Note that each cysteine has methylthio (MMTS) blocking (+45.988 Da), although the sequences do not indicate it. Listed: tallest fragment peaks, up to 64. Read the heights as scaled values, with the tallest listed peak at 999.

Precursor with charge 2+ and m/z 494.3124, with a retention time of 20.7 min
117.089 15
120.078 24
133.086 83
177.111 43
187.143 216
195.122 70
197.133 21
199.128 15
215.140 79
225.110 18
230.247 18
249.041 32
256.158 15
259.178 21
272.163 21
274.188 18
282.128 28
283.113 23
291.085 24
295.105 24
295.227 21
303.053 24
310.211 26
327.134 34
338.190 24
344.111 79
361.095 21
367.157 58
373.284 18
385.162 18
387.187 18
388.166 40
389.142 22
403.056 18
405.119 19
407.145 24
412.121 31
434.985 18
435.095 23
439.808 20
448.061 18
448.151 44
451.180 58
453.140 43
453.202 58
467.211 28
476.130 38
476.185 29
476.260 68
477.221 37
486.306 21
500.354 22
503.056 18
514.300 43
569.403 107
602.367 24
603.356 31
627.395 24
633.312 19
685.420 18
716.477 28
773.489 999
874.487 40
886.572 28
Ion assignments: y3 +LIK at 373.284; y5 +PV at 569.403; y6 +F at 716.477; y7 +G at 773.489; y8 +I at 886.572; b2 +TI at 215.140; b3 +G at 272.163; a2 at 187.143; PVL internal at 310.211; imm F at 120.078
Candidate: TIGFPVLIK
Estimated probability: 85%
Close rivals: none found
Modifications: none | Formula: C49H82N10O11 | Monoisotopic mass: 986.6165 Da | Precursor error: -6.3 ppm | Share of listed intensity explained: 48% | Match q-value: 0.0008 | From protein: 3-methylcrotonyl-CoA carboxylase, putative (Tb08.10K10.840, Q57YQ4) | Residues: 160-168 | Stretches of unproven order: P5-V6, L7-K9

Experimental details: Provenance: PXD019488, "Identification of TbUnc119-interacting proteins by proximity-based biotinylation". This sample is of Trypanosoma brucei origin. Sample conditions: strain: procyclic form; material: cells; genotype: N-terminal BioID2 fusion of TbUnc119 (3HA-BioID2-TbUnc119), cumate-inducible; treatment: proximity biotinylation bait: TbUnc119; extract: streptavidin affinity-purified biotinylated proteins, on-bead trypsin digest. The sample was digested using trypsin. The instrument was TripleTOF 5600.